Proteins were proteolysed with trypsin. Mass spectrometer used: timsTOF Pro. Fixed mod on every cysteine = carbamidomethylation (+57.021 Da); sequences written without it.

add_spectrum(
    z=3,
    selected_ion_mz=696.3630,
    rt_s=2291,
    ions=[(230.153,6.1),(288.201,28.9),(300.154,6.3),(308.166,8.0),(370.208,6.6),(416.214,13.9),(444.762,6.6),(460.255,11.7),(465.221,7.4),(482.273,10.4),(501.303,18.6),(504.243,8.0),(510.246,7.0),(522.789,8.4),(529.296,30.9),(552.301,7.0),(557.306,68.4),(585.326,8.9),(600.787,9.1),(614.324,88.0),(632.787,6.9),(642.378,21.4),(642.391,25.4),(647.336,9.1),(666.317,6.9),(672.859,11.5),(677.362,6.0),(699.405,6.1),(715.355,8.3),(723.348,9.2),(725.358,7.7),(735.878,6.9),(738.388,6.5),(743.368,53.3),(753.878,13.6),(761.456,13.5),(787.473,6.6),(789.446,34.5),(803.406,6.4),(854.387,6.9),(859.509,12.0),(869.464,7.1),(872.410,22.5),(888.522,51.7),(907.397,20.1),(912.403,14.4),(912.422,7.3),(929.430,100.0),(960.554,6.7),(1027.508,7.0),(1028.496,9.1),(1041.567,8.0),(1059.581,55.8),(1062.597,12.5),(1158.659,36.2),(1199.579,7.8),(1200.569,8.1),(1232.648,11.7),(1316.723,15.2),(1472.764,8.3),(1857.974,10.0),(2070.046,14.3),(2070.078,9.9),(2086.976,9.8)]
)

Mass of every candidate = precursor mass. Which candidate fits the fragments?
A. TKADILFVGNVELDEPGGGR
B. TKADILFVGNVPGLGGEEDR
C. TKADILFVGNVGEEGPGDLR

C, i.e. TKADILFVGNVGEEGPGDLR.

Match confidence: 99%
Fragment assignments: 230.153 [b2]; 288.201 [y2]; 300.154 [int(ADI)]; 370.208 [int(VGNV)]; 416.214 [b4]; 444.762 [b8(2+)]; 460.255 [y4]; 465.221 [y9(2+)]; 501.303 [a5]; 529.296 [b5]; 557.306 [y5]; 614.324 [y6]; 642.378 [b6]; 672.859 [b13(2+)]; 723.348 [y14(2+)]; 725.358 [y7-H2O]; 743.368 [y7]; 761.456 [a7]; 789.446 [b7]; 854.387 [y8-H2O]; 872.410 [y8]; 888.522 [b8]; 912.403 [y9-NH3]; 929.430 [y9]; 1028.496 [y10]; 1041.567 [b10-H2O]; 1059.581 [b10]; 1158.659 [b11]; 1199.579 [y12]